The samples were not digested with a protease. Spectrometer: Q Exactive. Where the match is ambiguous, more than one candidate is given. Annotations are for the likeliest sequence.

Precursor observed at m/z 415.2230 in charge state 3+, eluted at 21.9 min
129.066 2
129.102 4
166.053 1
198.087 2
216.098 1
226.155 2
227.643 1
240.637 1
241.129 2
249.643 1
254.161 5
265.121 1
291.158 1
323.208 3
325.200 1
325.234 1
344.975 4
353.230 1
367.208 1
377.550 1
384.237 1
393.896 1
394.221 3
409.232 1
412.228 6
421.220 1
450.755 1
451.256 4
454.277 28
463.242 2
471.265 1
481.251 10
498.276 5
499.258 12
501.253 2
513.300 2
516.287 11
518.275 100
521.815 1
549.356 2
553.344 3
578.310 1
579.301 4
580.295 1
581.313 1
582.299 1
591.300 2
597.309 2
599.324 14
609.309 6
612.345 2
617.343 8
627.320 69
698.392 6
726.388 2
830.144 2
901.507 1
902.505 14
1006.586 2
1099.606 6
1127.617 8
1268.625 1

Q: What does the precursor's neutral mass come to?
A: 1242.647 Da, i.e. (m/z − 1.00728) × 3.

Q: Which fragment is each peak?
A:
m/z 166.053: y1
m/z 198.087: internal-SQ-H2O
m/z 216.098: internal-SQ
m/z 241.129: b5-H2O^2
m/z 254.161: b2
m/z 265.121: y2
m/z 325.200: b3
m/z 353.230: internal-VPR
m/z 384.237: a4
m/z 394.221: b4-H2O
m/z 412.228: b4
m/z 421.220: y3
m/z 454.277: y4-CH4SO
m/z 471.265: a5
m/z 481.251: b5-H2O
m/z 499.258: b5
m/z 501.253: y4-NH3
m/z 518.275: y4
m/z 553.344: y5-CH4SO
m/z 599.324: a6
m/z 609.309: b6-H2O
m/z 617.343: y5
m/z 627.320: b6
m/z 698.392: a7
m/z 726.388: b7

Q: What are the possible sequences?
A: RPASSQVPRVM(ox), probability 0.99

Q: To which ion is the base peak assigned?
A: At m/z 518.275: y4, corresponding to the last 4 residues (PRVM), charge 1+.

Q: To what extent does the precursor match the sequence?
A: Since the calculated m/z is 415.2240, the error works out to -2.5 ppm.

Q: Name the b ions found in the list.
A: b2, b3, b4, b5, b6 and b7.

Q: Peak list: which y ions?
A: y1, y2, y3, y4 and y5.